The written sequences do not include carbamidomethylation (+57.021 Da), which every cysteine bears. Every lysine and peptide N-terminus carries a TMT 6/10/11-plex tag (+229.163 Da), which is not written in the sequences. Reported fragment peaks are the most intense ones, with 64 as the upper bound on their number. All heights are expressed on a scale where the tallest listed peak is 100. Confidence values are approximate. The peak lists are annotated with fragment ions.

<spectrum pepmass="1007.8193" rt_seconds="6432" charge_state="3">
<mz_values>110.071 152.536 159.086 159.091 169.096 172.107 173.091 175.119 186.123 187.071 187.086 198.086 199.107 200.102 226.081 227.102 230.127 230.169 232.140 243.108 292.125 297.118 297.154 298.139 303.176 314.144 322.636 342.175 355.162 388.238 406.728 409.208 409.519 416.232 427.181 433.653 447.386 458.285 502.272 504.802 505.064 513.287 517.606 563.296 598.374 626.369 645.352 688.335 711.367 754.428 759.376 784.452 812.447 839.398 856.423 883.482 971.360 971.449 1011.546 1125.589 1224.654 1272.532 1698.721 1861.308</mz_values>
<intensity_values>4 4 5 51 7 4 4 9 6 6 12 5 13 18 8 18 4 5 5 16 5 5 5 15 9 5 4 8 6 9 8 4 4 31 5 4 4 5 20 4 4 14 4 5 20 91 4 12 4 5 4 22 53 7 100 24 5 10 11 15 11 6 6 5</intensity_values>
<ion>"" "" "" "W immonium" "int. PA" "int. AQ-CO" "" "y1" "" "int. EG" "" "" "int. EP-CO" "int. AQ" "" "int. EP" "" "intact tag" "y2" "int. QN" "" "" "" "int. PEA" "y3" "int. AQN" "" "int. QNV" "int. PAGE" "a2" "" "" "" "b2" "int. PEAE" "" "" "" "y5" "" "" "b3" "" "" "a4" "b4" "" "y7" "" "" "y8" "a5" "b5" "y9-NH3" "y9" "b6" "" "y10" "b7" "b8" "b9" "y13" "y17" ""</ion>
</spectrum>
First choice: GEPLWAQNVVPEAEGEDDPAGEAQAGR (high, 99%)
Modifications: only the fixed ones
Molecular formula: C126[13C]4H198N35[15N]O47
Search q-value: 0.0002
From protein: RCC1 domain-containing protein 1 (RCCD1, A6NED2)
Location: 107-133
Species: Homo sapiens
Order not fixed by the main ion series: G1-E2, P11-E14, G15-D17, G21-E22, A23-Q24

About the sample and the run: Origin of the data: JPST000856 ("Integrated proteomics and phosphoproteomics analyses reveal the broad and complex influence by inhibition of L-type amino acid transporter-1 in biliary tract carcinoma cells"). Organism: Homo sapiens. Sample conditions: strain: KKU-100; material: biliary tract cancer cells; extract: whole proteome. The peptides result from digestion with trypsin. The spectra were recorded on Q Exactive.